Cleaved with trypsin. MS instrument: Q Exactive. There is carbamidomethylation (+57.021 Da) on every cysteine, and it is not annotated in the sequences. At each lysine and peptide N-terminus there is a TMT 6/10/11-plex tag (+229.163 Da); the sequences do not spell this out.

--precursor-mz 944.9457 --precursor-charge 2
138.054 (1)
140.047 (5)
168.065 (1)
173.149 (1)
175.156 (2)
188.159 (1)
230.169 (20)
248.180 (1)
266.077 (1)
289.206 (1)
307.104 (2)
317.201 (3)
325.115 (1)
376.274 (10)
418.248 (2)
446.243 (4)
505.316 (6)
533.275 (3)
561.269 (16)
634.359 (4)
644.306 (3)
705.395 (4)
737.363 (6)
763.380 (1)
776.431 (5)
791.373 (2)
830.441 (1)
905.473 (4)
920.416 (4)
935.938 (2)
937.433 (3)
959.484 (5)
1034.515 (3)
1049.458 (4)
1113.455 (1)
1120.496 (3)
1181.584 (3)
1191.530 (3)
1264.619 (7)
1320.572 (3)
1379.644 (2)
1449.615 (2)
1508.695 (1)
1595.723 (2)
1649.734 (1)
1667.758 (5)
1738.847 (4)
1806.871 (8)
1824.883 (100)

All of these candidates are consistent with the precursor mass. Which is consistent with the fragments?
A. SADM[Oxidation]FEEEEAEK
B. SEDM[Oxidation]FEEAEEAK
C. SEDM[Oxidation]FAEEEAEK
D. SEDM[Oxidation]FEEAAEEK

Option D. Count the b and y ions that match: 4 for A, 10 for B, 8 for C and 12 for D.

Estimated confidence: 99%
Ions assigned: tag ion (230.169), b3 (561.269), y1 (376.274), y9-CH4SO (1264.619), y2 (505.316), y5 (776.431), y4 (705.395), b7-CH4SO (1049.458), y6 (905.473), b2 (446.243), b6-CH4SO (920.416), y3 (634.359), b8-CH4SO (1120.496), b1 (317.201), a3 (533.275), b9-CH4SO (1191.530), b10-CH4SO (1320.572), y8 (1181.584), y7 (1034.515), b4-CH4SO (644.306), b11-CH4SO (1449.615), precursor-H2O^2 (935.938), y10-CH4SO (1379.644), a2 (418.248), b5-CH4SO (791.373), b7 (1113.455), a1 (289.206), y11-CH4SO (1508.695)